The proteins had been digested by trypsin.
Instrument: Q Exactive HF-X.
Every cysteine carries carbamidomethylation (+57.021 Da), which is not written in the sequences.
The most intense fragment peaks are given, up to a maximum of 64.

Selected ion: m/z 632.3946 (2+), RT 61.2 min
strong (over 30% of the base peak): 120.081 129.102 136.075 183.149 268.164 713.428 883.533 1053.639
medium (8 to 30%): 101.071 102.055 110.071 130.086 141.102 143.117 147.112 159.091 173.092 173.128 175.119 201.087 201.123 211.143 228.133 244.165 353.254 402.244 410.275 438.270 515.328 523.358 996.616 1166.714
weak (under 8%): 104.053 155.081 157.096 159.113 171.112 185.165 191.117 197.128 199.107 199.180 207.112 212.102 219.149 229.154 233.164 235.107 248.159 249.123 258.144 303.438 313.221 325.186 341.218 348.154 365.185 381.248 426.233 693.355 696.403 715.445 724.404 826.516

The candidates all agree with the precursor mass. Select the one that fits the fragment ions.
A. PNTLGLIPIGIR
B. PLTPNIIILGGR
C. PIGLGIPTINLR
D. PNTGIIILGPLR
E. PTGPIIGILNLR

The answer is C, PIGLGIPTINLR.

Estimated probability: 99%
Marked peaks: y1 = 175.119, y3 = 402.244, y4 = 515.328, y6 = 713.428, y7 = 826.516, y8 = 883.533, y9 = 996.616, y10 = 1053.639, y11 = 1166.714, b2 = 211.143, b3 = 268.164, b4 = 381.248, b5 = 438.270, y6-NH3 = 696.403, a2 = 183.149, a4 = 353.254, a5 = 410.275, IG-CO internal = 143.117, IG internal = 171.112, PT internal = 199.107, IN internal = 228.133, INL internal = 341.218, PTIN internal = 426.233